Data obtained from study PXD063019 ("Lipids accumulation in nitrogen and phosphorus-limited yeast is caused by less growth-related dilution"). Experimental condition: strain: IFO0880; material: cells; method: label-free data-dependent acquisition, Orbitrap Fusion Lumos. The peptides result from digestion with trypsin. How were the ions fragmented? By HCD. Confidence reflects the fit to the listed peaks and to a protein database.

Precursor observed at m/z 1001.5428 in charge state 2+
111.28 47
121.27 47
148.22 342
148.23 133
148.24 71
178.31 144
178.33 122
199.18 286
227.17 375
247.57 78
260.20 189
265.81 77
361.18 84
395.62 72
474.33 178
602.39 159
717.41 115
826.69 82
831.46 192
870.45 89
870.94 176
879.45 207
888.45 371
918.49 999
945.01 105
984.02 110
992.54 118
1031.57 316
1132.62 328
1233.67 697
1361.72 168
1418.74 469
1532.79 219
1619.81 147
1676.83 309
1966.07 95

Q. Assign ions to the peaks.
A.
- 260.20: y2 +LK
- 474.33: y4 +TI
- 602.39: y6 +GA
- 717.41: y7 +D
- 831.46: y8 +N
- 918.49: y9 +S
- 1031.57: y10 +I
- 1132.62: y11 +T
- 1233.67: y12 +T
- 1361.72: y13 +Q
- 1418.74: y14 +G
- 1532.79: y15 +N
- 1619.81: y16 +S
- 1676.83: y17 +G
- 888.45: y18++ +V
- 945.01: y19++ +I
- 227.17: b2 +LI
- 870.45: b9
- 879.45: y18-H2O++
- 199.18: a2
- 992.54: prec-H2O++

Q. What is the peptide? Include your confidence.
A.
1. LIVGSNGQTTISNDGATILK 99%

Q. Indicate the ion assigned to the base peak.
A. m/z 918.49 represents y9, namely the last 9 residues (SNDGATILK), charge 1+.